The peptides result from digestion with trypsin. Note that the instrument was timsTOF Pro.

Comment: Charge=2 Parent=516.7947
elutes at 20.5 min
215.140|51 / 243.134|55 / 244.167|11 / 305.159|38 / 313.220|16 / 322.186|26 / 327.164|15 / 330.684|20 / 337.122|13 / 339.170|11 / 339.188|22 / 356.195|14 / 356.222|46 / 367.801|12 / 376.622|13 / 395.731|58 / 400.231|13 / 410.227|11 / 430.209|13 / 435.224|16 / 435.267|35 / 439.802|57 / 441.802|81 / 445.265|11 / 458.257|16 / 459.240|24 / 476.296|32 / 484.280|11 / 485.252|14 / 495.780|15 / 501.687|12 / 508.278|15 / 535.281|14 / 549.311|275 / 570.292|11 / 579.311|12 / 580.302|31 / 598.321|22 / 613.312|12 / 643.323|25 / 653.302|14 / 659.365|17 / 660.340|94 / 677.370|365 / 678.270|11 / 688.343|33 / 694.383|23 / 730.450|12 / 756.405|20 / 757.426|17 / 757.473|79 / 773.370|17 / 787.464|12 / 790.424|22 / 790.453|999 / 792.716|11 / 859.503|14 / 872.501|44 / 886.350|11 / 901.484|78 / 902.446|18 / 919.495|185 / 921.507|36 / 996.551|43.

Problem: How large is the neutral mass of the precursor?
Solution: Taking the proton mass 1.00728 off the m/z and then multiplying by 2 gives 1031.575 Da.

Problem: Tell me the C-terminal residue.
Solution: Arginine (R)

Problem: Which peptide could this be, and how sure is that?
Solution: IELQNIFR
Confidence: very high, 99%

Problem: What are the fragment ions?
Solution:
- a2, 215.14
- b2, 243.13
- y2-NH3, 305.16
- y2, 322.19
- y5++, 339.19
- b3, 356.22
- y6++, 395.73
- y3, 435.27
- b4, 484.28
- precursor-NH3++, 508.28
- y4, 549.31
- b5-H2O, 580.30
- b5, 598.32
- y5-NH3, 660.34
- y5, 677.37
- b6-NH3, 694.38
- y6, 790.45
- y7-H2O, 901.48
- y7, 919.50

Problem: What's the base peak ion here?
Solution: At m/z 790.453 the ion is y6, which denotes the last 6 residues (LQNIFR), charge 1+.